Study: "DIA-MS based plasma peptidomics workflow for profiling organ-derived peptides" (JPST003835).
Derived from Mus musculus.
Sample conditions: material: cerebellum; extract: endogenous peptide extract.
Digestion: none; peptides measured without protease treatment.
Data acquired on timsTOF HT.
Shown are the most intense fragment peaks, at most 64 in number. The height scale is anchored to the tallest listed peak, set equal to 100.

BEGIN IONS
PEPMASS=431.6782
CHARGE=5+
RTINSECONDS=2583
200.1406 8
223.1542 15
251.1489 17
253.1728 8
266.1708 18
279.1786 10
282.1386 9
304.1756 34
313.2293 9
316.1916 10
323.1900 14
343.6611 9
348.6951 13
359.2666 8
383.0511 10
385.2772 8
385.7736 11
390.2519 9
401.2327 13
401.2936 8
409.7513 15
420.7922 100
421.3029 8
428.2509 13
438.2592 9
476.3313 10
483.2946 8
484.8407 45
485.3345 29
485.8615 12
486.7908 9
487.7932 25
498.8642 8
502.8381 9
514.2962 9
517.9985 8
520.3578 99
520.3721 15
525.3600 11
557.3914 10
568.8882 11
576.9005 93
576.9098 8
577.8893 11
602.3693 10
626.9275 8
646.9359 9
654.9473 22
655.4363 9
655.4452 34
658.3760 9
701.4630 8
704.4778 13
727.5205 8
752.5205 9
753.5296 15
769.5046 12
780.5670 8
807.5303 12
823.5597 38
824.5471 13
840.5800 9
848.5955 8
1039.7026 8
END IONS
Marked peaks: 200.1406 = internal KA, 223.1542 = a2, 251.1489 = b2, 304.1756 = b3-H2O, 385.2772 = y6 2+, 401.2327 = b4-H2O, 401.2936 = y3, 420.7922 = y7 2+, 428.2509 = internal KAEV, 476.3313 = y8-NH3 2+, 484.8407 = y8 2+, 520.3578 = y9 2+, 557.3914 = y4, 576.9005 = y10 2+, 654.9473 = y12 2+, 655.4452 = y12 2+ iso1, 704.4778 = y13 2+, 752.5205 = y6-NH3, 823.5597 = y7-NH3, 840.5800 = y7, 1039.7026 = y9
ID: HLAPKAEVGVIAKALVRLLR, very high
Modifications: none
Chemical formula: C99H176N30O23
Monoisotopic mass: 2153.3525 Da
Intensity explained: 56%
Backbone bonds with an ion: 10 of 19
Organism: Mus musculus
Precursor neutral mass: 2153.355 Da